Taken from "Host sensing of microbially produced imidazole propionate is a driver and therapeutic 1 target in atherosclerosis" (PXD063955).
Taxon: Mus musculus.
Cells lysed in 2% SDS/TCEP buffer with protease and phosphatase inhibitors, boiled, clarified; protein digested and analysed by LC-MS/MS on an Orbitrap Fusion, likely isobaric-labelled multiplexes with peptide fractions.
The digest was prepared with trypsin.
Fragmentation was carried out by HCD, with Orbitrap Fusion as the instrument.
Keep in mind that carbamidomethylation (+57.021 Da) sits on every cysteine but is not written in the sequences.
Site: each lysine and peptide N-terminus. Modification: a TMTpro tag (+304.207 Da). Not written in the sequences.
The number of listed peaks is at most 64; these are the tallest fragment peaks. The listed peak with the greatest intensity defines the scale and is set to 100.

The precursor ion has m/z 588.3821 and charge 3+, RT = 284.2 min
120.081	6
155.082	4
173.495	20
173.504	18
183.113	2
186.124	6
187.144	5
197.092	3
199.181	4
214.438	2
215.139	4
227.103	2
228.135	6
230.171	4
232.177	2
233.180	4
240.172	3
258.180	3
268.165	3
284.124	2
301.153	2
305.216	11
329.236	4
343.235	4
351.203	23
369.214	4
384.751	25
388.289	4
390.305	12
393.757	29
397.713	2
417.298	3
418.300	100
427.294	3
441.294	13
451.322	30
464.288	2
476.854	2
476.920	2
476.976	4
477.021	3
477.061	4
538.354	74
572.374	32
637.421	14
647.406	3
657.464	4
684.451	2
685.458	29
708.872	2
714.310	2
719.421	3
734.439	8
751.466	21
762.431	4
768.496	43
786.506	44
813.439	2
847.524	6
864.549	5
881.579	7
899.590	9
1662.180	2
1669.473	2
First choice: IPGITLLNVSK 99%
Modified residues: only the fixed ones
Mass error: +1.8 ppm
Share of listed intensity explained: 67%
Bonds covered: 9 of 10
From protein: Large ribosomal subunit protein uL4 (Rpl4, Q9D8E6)
Position in protein: 224-234
Measured neutral mass: 1762.124 Da
Peptide ends: one end was not made by the enzyme
Ions assigned: {"int. PG": 155.082, "int. IT-CO": 187.144, "int. IT": 215.139, "int. LN": 228.135, "int. PGI": 268.165, "int. NVS": 301.153, "tag ion": 305.216, "int. PGIT": 369.214, "a(1)": 390.305, "b(1)": 418.300, "y(1)": 451.322, "y(2)": 538.354, "b(3)": 572.374, "y(3)": 637.421, "a(4)": 657.464, "b(4)": 685.458, "y(4)-NH3": 734.439, "y(4)": 751.466, "b(5)-H2O": 768.496, "b(5)": 786.506, "y(5)-NH3": 847.524, "y(5)": 864.549, "b(6)-H2O": 881.579, "b(6)": 899.590}